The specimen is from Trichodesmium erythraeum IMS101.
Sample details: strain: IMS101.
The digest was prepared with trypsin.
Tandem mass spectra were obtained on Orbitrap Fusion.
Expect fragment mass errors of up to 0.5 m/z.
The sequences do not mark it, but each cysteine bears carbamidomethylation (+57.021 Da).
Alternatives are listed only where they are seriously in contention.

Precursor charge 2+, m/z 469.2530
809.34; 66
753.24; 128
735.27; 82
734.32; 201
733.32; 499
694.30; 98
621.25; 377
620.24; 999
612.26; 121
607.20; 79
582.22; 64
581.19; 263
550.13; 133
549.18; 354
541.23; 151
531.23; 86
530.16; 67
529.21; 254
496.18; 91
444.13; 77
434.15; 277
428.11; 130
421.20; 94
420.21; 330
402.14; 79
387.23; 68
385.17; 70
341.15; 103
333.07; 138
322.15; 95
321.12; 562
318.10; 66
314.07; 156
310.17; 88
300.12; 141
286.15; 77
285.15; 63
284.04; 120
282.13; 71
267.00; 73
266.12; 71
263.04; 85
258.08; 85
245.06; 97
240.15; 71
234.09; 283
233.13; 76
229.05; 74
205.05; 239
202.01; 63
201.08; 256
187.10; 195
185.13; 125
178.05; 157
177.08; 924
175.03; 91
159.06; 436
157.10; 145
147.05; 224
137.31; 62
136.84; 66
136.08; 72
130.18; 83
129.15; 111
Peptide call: GFIAEVSSK
P(correct): 99%
Not ruled out: none close
Modified residues: none; Formula: C42H68N10O14; Calculated mass: 936.4916 Da; Explained intensity: 54%; Cleavages seen: 7 of 8; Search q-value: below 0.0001; Species: Trichodesmium erythraeum; Residues whose order the peaks leave open: G1-F2
What each peak is: {"147.05": "y1", "234.09": "y2", "321.12": "y3", "420.21": "y4", "549.18": "y5", "620.24": "y6", "733.32": "y7", "205.05": "b2", "318.10": "b3", "129.15": "y1-H2O", "402.14": "y4-H2O", "531.23": "y5-H2O", "266.12": "y5-H2O²⁺", "187.10": "b2-H2O", "300.12": "b3-H2O", "177.08": "a2", "421.20": "y4 isotope", "550.13": "y5 isotope", "621.25": "y6 isotope", "734.32": "y7 isotope"}